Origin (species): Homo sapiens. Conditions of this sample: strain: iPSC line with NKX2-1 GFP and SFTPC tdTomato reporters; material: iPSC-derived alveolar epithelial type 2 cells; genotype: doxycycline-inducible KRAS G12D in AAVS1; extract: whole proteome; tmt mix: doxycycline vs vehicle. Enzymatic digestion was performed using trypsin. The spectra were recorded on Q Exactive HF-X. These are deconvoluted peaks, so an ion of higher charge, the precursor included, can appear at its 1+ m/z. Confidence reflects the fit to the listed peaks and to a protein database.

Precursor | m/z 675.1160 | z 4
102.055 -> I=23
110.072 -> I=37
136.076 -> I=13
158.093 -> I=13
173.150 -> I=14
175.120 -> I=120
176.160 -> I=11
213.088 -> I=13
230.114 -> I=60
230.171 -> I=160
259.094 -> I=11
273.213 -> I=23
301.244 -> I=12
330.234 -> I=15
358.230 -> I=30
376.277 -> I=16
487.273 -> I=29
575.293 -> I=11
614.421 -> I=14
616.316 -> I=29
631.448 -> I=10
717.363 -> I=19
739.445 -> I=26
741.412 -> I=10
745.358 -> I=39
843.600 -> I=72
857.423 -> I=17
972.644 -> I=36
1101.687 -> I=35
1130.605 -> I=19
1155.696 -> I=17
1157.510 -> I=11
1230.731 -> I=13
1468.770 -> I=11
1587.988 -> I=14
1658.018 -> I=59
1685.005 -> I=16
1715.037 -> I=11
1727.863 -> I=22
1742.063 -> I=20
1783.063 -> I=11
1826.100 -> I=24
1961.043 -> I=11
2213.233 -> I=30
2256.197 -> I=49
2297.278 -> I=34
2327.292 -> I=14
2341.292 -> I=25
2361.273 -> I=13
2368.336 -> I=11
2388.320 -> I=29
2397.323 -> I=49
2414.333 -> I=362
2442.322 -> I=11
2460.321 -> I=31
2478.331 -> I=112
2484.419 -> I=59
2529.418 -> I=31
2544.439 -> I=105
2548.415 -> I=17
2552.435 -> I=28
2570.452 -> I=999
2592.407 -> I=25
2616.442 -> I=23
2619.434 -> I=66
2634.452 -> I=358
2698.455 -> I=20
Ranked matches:
* [TMT6plex]-QEEEM[Oxidation]M[Oxidation]AK[TMT6plex]EEELVK[TMT6plex]VR [good, 90%]
Modified residues: a TMT 6/10/11-plex tag on the N-terminus, oxidation on M5, oxidation on M6, a TMT 6/10/11-plex tag on K8 and a TMT 6/10/11-plex tag on K14; Molecular formula: C106[13C]12H200N25[15N]3O38S2; Matched intensity: 19%; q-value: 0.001; From protein: Myosin-9 (MYH9, P35579); Residues: 843-858; Neutral mass: 2696.435 Da; Stretches of unproven order: M5-A7, L12-V13, K14-V15
Annotated peaks:
y1 175.120
y3 631.448
y5 843.600
y6 972.644
y7 1101.687
y8 1230.731
y9 1587.988
b1 358.230
b2 487.273
b3 616.316
b4 745.358
y1-NH3 158.093
y3-NH3 614.421
y11-CH4SO 1742.063
a1 330.234
a4 717.363
imm(E) 102.055
cleaved tag 230.171